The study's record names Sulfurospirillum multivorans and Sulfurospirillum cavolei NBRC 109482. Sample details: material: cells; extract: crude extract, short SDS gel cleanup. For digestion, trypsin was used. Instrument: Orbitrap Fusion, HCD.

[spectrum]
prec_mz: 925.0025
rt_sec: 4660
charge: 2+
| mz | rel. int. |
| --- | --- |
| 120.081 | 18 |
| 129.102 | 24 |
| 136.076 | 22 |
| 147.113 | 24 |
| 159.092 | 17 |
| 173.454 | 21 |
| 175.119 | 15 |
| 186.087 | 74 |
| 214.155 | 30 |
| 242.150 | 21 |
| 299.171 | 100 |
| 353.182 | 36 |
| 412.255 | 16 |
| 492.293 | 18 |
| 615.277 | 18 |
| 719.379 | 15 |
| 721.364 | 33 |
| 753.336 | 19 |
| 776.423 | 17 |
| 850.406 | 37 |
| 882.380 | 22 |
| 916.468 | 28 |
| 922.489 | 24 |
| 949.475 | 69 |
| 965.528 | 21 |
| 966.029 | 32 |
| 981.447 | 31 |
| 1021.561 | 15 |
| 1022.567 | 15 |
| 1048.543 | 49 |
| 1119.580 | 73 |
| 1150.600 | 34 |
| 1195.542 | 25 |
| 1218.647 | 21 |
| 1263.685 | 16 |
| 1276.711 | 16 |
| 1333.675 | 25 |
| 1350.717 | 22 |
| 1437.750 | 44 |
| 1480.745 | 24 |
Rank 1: ANLLSSIEVFKEELEK (0.99)
Molecular formula: C83H137N19O28
Calculated monoisotopic mass: 1847.9880 Da
Mass error: +1.3 ppm
Share of listed intensity explained: 37%
Bond coverage: 9 of 15
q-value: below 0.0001
Protein: prephenate dehydrogenase (SMUL_0309, A0AA86ALD2)
Location: 233-248
Taxon: Sulfurospirillum multivorans
Observed mass: 1847.990 Da
Matched peaks:
| m/z | ion |
|---|---|
| 120.081 | immonium F |
| 129.102 | y1-H2O |
| 147.113 | y1 |
| 186.087 | b2 |
| 299.171 | b3 |
| 412.255 | b4 |
| 719.379 | y12^2+ |
| 922.489 | y7 |
| 1021.561 | y8 |
| 1022.567 | y8 iso1 |
| 1150.600 | y9 |
| 1263.685 | y10 |
| 1350.717 | y11 |
| 1437.750 | y12 |
Probably co-isolated: QIQFDVAVVEGGDVFAR [z=2] - y1 175.119, b2 242.150, y4 492.293, y7 721.364, y8 850.406, y9 949.475, y10 1048.543, y11 1119.580, y12 1218.647, y13 1333.675, y14 1480.745